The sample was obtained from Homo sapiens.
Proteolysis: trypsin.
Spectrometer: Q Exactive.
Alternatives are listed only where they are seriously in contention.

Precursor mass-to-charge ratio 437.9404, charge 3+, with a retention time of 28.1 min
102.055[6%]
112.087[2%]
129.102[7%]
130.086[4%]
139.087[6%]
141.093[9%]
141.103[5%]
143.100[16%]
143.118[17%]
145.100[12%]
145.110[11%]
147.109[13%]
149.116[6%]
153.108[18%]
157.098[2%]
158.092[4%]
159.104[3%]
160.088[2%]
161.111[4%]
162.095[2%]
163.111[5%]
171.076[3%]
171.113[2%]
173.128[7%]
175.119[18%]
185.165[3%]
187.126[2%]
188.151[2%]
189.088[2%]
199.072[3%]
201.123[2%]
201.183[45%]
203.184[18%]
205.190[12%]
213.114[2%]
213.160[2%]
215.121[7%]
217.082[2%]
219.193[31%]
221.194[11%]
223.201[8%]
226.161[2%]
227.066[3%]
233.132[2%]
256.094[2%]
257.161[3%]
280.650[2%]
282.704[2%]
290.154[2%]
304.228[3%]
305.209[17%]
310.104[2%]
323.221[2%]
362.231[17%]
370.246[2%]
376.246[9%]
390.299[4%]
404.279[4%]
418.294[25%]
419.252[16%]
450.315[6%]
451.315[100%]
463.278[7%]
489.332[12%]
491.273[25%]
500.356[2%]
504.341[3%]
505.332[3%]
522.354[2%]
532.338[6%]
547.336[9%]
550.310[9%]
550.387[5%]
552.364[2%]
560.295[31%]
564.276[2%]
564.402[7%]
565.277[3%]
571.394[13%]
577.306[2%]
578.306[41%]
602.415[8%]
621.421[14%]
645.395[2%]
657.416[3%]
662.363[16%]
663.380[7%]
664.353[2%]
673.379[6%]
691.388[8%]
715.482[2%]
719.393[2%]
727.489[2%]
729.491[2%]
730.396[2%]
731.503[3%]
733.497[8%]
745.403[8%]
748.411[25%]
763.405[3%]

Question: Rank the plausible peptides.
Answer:
1. (itraq8)-GESLGIK(itraq8) | probable, 95%

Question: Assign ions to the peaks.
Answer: y1 (451.32), b3 (578.31), b3-H2O (560.30), b2 (491.27), b5 (748.41), tag ion (305.21), b1 (362.23), y3 (621.42), a3 (550.31), b4 (691.39), a2 (463.28), y2 (564.40), b4-H2O (673.38), E immonium (102.06), b5-H2O (730.40), y2++ (282.70), y1++ (226.16)

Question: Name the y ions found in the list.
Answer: y1, y2 and y3.

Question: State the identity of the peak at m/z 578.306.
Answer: The ion b3 accounts for m/z 578.306: the first 3 residues (GES), charge 1+.

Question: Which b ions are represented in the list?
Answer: b1, b2, b3, b4 and b5.